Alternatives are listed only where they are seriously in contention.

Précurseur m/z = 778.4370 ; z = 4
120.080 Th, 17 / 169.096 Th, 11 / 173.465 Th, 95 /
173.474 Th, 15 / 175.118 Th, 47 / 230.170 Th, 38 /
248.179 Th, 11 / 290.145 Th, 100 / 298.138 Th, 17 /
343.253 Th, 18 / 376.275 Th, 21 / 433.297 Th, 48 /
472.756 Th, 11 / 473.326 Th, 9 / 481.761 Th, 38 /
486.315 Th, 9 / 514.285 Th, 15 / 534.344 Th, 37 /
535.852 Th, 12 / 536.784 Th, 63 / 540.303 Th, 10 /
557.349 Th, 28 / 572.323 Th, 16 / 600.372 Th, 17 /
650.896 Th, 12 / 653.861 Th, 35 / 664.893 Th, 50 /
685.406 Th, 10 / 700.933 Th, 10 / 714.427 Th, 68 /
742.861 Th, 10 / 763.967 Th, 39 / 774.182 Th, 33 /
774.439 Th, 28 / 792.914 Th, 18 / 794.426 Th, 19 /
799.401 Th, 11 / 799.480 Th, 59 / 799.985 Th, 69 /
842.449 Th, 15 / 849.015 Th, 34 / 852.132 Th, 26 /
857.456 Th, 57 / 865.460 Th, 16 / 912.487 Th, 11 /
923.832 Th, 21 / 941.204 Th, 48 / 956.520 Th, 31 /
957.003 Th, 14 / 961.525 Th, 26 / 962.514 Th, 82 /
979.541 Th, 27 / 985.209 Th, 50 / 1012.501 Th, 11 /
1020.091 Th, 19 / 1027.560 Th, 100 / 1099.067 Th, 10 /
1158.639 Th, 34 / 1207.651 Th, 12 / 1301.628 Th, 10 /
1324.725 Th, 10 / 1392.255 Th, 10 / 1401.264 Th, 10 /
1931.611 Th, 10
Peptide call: [+229.1629]-IVDK[+229.1629]GVEEVVAVINDFYK[+229.1629]DDR, 99%
Theoretical neutral mass: 3109.7268 Da
Matched intensity: 49%
Cleavages seen: 15 of 20
Taxon: Chaetomium thermophilum
Observed mass: 3109.719 Da
Annotation: 120.080 [immonium F], 175.118 [y1], 230.170 [cleaved tag], 290.145 [y2], 343.253 [b1], 486.315 [b5++], 535.852 [b6++], 536.784 [y6++], 557.349 [b3], 600.372 [b7++], 664.893 [b8++], 714.427 [b9++], 763.967 [b10++], 774.182 [prec-NH3++++], 774.439 [prec-NH3++++ isotope], 792.914 [y11++], 799.480 [b11++], 799.985 [b11++ isotope], 842.449 [y12++], 849.015 [b12++], 852.132 [y18+++], 941.204 [b19+++], 979.541 [b20+++], 1012.501 [y15-NH3++], 1020.091 [b15++], 1099.067 [y17++], 1301.628 [y8]

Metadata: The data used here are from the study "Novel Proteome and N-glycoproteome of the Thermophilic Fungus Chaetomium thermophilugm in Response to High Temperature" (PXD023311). Source species: Thermochaetoides thermophila. Cleavage enzyme: trypsin. Spectra were recorded on Q Exactive Plus using HCD fragmentation.